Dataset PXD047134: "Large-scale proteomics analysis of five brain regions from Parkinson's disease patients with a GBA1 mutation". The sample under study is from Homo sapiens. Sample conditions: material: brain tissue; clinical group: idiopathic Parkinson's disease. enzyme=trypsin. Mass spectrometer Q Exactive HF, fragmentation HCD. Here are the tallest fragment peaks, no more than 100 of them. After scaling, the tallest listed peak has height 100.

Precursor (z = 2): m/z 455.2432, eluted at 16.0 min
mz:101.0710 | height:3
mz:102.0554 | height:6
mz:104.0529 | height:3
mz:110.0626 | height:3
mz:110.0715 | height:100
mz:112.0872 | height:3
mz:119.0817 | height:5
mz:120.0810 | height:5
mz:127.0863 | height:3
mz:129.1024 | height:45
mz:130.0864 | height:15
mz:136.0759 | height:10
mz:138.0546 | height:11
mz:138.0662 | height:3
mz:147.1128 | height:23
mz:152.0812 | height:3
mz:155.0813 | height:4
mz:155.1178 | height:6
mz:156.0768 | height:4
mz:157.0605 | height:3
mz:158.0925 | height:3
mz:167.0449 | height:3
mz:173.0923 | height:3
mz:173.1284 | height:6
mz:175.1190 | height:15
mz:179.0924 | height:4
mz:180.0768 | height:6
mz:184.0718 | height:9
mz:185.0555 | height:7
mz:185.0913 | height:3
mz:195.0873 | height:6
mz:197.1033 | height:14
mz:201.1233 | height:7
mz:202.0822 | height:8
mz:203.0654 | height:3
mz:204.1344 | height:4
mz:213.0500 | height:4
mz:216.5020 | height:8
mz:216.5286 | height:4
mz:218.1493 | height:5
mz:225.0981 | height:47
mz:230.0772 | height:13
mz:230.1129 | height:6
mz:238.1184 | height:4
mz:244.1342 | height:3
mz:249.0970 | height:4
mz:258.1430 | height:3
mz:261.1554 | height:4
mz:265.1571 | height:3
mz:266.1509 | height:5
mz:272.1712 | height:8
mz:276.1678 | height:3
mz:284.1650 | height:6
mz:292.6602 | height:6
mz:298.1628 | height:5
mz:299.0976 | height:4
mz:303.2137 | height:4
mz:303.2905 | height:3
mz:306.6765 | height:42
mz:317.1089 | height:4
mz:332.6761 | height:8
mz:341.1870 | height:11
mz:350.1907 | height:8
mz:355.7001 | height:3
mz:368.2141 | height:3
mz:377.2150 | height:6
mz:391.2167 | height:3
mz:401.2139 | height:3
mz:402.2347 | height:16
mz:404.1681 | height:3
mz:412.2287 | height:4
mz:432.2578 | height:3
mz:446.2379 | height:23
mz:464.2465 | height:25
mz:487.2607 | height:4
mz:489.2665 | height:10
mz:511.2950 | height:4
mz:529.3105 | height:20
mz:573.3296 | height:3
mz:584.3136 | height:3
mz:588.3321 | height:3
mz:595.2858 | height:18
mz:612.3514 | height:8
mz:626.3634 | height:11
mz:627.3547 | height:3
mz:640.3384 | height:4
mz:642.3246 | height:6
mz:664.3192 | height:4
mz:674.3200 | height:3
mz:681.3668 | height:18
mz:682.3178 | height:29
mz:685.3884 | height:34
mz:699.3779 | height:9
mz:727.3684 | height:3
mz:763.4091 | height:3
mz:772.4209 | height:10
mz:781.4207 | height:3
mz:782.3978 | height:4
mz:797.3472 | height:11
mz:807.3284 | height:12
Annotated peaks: 147.1128 y1 | 218.1493 y2 | 402.2347 y4 | 489.2665 y5 | 588.3321 y6 | 685.3884 y7 | 772.4209 y8 | 225.0981 b2 | 129.1024 y1-H2O | 130.0864 y1-NH3 | 201.1233 y2-NH3 | 674.3200 b7-H2O | 197.1033 a2 | 446.2379 precursor-H2O++ | 110.0715 H immonium
Best candidate: HSPVSPSAK
Estimated confidence: high
Mods: none
Chemical formula: C39H64N12O13
Mass error: +0.3 ppm
Order not fixed by the main ion series: P6-S7